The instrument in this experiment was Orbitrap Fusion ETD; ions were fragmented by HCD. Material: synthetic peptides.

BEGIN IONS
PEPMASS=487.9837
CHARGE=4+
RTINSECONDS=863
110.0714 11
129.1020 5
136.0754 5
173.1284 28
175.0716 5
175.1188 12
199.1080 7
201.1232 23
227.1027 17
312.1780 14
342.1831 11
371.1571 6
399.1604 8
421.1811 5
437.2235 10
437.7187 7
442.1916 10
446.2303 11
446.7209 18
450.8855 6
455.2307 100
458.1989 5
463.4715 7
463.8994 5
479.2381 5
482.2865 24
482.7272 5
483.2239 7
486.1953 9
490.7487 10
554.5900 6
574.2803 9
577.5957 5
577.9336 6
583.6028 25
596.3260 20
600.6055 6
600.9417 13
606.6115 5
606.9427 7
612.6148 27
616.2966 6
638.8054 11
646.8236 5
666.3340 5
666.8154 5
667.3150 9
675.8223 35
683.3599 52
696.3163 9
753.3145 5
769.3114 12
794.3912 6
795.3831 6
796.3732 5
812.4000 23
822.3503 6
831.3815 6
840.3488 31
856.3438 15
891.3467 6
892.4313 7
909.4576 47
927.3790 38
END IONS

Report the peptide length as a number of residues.
Length: 19 residues.

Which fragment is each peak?
- y1, 175.12
- y2, 312.18
- y4, 482.29
- y5, 596.33
- y6, 683.36
- y6++, 342.18
- y7, 812.40
- y8, 909.46
- y8++, 455.23
- y9++, 490.75
- y13++, 675.82
- y13+++, 450.89
- y16++, 831.38
- y16+++, 554.59
- y17+++, 583.60
- y18+++, 612.61
- b2, 201.12
- y6-NH3, 666.33
- y7-H2O, 794.39
- y8-NH3, 892.43
- y8-NH3++, 446.72
- y13-H2O++, 666.82
- y13-NH3++, 667.32
- a2, 173.13
- SS internal, 175.07
- PE-CO internal, 199.11
- PE internal, 227.10
- PGSE internal, 371.16
- SSSH internal, 399.16
- PGSEA internal, 442.19
- imm H, 110.07

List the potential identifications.
LSSSSHPGSEAPESNGLHR
Certainty: 0.99

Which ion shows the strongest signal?
The identity of the m/z 455.2307 peak is y8++: the last 8 residues (PESNGLHR), charge 2+.